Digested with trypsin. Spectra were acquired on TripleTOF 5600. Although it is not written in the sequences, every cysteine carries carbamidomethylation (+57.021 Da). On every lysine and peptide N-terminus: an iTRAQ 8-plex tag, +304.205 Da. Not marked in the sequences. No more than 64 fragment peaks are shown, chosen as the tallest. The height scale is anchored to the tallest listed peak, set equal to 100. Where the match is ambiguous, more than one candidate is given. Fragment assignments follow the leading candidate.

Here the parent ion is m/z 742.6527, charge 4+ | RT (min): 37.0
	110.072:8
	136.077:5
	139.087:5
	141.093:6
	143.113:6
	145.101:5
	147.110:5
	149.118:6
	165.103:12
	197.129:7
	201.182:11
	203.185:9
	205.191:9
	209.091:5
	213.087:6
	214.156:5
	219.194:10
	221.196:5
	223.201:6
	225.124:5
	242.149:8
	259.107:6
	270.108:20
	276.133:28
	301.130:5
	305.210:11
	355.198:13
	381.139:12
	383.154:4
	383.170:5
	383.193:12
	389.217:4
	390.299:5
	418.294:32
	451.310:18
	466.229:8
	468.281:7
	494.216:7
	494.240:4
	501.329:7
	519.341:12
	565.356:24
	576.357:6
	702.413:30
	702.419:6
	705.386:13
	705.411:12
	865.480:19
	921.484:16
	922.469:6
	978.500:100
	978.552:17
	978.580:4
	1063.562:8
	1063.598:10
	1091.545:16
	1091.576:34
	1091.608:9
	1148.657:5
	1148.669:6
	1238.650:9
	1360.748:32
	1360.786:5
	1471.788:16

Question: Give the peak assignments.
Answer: y1 +K = 451.31; y2 +N = 565.36; y3 +H = 702.42; y4 +Y = 865.48; y5 +L = 978.58; y7 +GL = 1148.67; y9 +PD = 1360.75; b1 +L = 418.29; b2 +T = 519.34; b3 +G = 576.36; b4 +E = 705.41; b6 +TD = 921.48; b7 +G = 978.50; b8 +I = 1091.58; b9 +F = 1238.65; y10-NH3 = 1471.79; b2-H2O = 501.33; a1 = 390.30; int PD = 213.09; int QI-CO = 214.16; int QI = 242.15; int PDG = 270.11; int FQ = 276.13; int YH = 301.13; int PDGL = 383.19; int IFQ = 389.22; imm(H) = 110.07; imm(Y) = 136.08; tag ion = 305.21

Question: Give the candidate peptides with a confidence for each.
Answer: {"LTGETDGIFQIQPDGLLYHNK": 0.99}

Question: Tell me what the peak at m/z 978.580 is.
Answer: At m/z 978.580: y5, corresponding to the last 5 residues (LYHNK), charge 1+.

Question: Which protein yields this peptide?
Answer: Cadherin 17 (CDH17, A0ABI7Z8Y2), residues 90 to 110.

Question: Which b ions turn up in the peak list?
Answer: b1, b2, b3, b4, b6, b7, b8 and b9.

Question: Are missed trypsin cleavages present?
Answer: It has none.